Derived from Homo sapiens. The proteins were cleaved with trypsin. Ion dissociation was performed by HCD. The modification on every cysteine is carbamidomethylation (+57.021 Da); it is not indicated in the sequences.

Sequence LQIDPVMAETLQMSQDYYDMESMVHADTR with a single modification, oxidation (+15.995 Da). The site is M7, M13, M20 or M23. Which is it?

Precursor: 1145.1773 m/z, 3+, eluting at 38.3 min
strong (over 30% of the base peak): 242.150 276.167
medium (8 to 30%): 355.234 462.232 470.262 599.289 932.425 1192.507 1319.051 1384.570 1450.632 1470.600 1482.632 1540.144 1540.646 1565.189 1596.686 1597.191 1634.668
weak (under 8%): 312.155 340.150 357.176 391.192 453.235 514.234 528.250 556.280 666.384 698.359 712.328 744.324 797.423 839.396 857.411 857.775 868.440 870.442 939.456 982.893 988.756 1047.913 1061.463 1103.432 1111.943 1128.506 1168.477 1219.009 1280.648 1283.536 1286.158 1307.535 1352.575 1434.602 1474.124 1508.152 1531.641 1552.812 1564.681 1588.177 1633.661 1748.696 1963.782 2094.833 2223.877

The ion evidence from y8 at 932.425 and y9 at 1061.463 matches a modified M23 and not a modification on M20. The evidence from y8 at 932.425, y10 at 1192.507 and y12 at 1470.600 fits M23 and not M13. The signal assigned to y8 at 932.425, y10 at 1192.507 and y22(2+) at 1319.051 is compatible with M23 and not with M7. The site is M23: LQIDPVMAETLQMSQDYYDMESM(ox)VHADTR.

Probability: 99%
Fragment matches: 242.150 b2, 276.167 y2, 312.155 DPV internal, 355.234 b3, 357.176 QID internal, 391.192 y3, 453.235 b4-NH3, 462.232 y4, 470.262 b4, 528.250 PVMAE internal, 599.289 y5, 666.384 b6, 698.359 y6, 797.423 b7, 932.425 y8, 1047.913 y17(2+), 1061.463 y9, 1103.432 y18-NH3(2+), 1111.943 y18(2+), 1128.506 y10-CH4SO, 1168.477 y19(2+), 1192.507 y10, 1219.009 y20(2+), 1283.536 y21(2+), 1307.535 y11, 1319.051 y22(2+), 1352.575 y23-CH4SO(2+), 1384.570 y23(2+), 1450.632 y25-CH4SO(2+), 1470.600 y12, 1474.124 y25-NH3(2+), 1482.632 y25(2+), 1508.152 y26-CH4SO(2+), 1531.641 y26-NH3(2+), 1540.144 y26(2+), 1540.646 y26(2+) 13C, 1564.681 y27-CH4SO(2+), 1565.189 y27-CH4SO(2+) 13C, 1588.177 y27-NH3(2+), 1596.686 y27(2+), 1597.191 y27(2+) 13C, 1633.661 y13, 1634.668 y13 13C, 1748.696 y14, 1963.782 y16, 2094.833 y17